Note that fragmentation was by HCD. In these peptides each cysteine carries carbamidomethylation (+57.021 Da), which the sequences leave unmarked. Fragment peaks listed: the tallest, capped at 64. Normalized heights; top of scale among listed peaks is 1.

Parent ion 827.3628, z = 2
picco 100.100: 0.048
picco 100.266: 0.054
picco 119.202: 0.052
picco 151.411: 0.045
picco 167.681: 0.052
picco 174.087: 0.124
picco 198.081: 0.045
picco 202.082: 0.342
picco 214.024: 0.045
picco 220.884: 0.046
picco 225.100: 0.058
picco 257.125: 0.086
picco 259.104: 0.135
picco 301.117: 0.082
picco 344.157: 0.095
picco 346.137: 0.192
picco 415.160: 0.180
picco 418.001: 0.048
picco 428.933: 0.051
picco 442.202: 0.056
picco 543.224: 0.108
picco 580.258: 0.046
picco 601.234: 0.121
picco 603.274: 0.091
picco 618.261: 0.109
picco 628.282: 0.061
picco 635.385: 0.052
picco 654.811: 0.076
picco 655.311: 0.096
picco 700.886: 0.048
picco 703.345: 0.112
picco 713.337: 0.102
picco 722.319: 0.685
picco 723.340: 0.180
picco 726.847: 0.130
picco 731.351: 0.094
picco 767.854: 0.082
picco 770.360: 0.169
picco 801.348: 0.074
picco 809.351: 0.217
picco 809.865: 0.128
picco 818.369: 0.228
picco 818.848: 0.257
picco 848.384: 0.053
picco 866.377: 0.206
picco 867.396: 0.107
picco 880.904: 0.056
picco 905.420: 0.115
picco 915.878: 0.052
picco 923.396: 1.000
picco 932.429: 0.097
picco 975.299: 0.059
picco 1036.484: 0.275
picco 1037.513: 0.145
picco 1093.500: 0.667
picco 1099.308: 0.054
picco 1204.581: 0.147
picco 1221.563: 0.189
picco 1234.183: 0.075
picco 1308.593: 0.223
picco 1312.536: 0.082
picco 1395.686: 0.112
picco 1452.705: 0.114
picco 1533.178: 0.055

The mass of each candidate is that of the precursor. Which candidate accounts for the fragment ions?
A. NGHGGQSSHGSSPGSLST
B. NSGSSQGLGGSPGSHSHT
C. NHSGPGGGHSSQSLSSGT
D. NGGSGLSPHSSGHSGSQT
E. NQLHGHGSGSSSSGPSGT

B
Number of matched b and y ions: 0 for A, 13 for B, 1 for C, 0 for D and 0 for E.

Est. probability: 99%
Peaks accounted for: 174.087: a2, 202.082: b2, 225.100: int SH, 257.125: y2, 259.104: b3, 344.157: y3, 346.137: b4, 415.160: b5-H2O, 543.224: b6-H2O, 722.319: y7, 809.351: y8, 818.369: precursor-H2O++, 818.848: precursor-NH3++, 866.377: y9, 923.396: y10, 1036.484: y11, 1093.500: y12, 1221.563: y13, 1308.593: y14